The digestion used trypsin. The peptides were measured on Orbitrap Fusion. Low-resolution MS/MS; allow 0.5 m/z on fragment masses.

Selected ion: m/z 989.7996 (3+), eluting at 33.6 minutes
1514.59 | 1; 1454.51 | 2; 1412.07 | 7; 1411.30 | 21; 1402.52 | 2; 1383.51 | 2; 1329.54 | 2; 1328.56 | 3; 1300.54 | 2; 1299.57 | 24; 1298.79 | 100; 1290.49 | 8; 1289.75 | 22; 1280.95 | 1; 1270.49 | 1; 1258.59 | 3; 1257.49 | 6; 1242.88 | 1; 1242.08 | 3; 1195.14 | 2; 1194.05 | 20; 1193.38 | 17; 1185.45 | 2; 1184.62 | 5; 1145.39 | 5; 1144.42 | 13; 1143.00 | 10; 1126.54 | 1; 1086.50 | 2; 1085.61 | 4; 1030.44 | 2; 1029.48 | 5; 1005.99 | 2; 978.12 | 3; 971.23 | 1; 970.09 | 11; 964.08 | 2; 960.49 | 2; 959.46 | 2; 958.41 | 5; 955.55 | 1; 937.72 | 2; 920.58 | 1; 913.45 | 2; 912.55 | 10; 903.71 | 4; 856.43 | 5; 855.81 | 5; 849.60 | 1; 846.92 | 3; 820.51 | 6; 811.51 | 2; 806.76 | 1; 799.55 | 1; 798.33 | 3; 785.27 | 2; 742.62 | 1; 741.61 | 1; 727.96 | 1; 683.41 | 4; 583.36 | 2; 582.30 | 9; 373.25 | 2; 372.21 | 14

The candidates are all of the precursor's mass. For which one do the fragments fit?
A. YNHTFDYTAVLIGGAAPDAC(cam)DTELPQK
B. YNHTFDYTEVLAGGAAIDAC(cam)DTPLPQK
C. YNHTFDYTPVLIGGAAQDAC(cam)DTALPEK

YNHTFDYTEVLAGGAAIDAC(cam)DTPLPQK (B). Looking at matched b and y ions, we get 6 for A, 26 for B and 3 for C.

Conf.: 99%
Peak assignments: 1298.79: b24^2, 1289.75: b24-H2O^2, 1411.30: b26^2, 1193.38: b22^2, 372.21: y3, 1144.42: y10, 970.09: b18^2, 912.55: b17^2, 1143.00: b21^2, 582.30: y5, 1257.49: y11, 820.51: b15^2, 1184.62: b22-H2O^2, 958.41: y8, 1029.48: y9, 1145.39: y10+i, 855.81: b16^2, 683.41: y6, 1085.61: b20^2, 1258.59: y11+i, 798.33: y7, 1328.56: y12, 846.92: b16-H2O^2, 1242.08: b23^2, 583.36: y5+i, 373.25: y3+i, 1329.54: y12+i, 959.46: y8+i, 1030.44: y9+i